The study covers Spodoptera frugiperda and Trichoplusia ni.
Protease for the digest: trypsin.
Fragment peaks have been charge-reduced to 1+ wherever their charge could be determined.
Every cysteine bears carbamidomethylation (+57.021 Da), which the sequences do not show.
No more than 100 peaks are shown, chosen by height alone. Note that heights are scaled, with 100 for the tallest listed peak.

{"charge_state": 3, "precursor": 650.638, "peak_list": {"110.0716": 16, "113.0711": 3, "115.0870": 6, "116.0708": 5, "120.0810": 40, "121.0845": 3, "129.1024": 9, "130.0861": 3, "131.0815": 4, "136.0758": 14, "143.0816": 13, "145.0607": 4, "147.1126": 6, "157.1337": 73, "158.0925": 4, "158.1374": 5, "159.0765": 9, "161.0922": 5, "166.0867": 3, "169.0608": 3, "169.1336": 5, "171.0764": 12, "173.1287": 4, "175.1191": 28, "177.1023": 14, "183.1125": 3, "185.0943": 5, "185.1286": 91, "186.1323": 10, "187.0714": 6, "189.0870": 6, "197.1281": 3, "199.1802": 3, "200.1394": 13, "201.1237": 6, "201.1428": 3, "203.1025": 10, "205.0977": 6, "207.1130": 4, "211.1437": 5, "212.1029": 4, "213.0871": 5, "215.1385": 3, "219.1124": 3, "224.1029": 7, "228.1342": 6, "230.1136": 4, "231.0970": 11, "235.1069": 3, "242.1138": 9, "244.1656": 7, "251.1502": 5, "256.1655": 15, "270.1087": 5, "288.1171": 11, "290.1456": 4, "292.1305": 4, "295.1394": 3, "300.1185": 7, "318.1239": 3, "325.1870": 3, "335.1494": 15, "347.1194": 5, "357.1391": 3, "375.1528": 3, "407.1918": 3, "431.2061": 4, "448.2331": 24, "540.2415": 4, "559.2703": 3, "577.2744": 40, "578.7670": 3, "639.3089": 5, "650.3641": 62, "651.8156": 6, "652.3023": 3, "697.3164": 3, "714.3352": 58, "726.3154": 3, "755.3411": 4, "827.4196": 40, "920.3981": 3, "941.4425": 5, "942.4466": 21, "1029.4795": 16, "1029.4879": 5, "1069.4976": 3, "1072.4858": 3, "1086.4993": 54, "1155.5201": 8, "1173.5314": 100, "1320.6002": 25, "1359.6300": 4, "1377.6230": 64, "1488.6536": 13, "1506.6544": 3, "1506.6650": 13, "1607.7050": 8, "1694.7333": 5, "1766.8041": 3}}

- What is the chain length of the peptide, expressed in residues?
  Number of residues: 18.

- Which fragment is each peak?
  m/z 175.12: y1 +R
m/z 335.15: y2 +C
m/z 448.23: y3 +L
m/z 577.27: y4 +E
m/z 714.34: y5 +H
m/z 827.42: y6 +L
m/z 942.45: y7 +D
m/z 1029.48: y8 +S
m/z 1086.50: y9 +G
m/z 1173.53: y10 +S
m/z 1320.60: y11 +F
m/z 1377.62: y12 +G
m/z 1506.67: y13 +E
m/z 1607.71: y14 +T
m/z 1694.73: y15 +S
m/z 185.13: b2 +LA
m/z 256.17: b3 +A
m/z 158.09: y1-NH3
m/z 318.12: y2-NH3
m/z 431.21: y3-NH3
m/z 559.27: y4-H2O
m/z 1155.52: y10-H2O
m/z 1488.65: y13-H2O
m/z 325.19: b4-H2O
m/z 157.13: a2
m/z 115.09: internal-AA-CO
m/z 131.08: internal-AS-CO
m/z 143.08: internal-AA
m/z 145.06: internal-SG
m/z 159.08: internal-AS
m/z 161.09: internal-ST-CO
m/z 169.06: internal-EG-H2O
m/z 171.08: internal-ST-H2O
m/z 177.10: internal-GF-CO
m/z 187.07: internal-EG
m/z 189.09: internal-ST
m/z 203.10: internal-TE-CO
m/z 205.10: internal-GF
m/z 207.11: internal-FS-CO
m/z 212.10: internal-AAS-H2O
m/z 213.09: internal-TE-H2O
m/z 230.11: internal-AAS
m/z 231.10: internal-TE
m/z 235.11: internal-FS
m/z 251.15: internal-LH
m/z 270.11: internal-TEG-H2O
m/z 288.12: internal-TEG
m/z 292.13: internal-GFS
m/z 347.12: internal-SGSD
m/z 375.15: internal-STEG
m/z 110.07: imm. H
m/z 120.08: imm. F
m/z 121.08: imm. F iso1
m/z 158.14: a2 iso1
m/z 186.13: b2 iso1

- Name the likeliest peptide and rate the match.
    LAASTEGFSGSDLHELCR, confident, 99%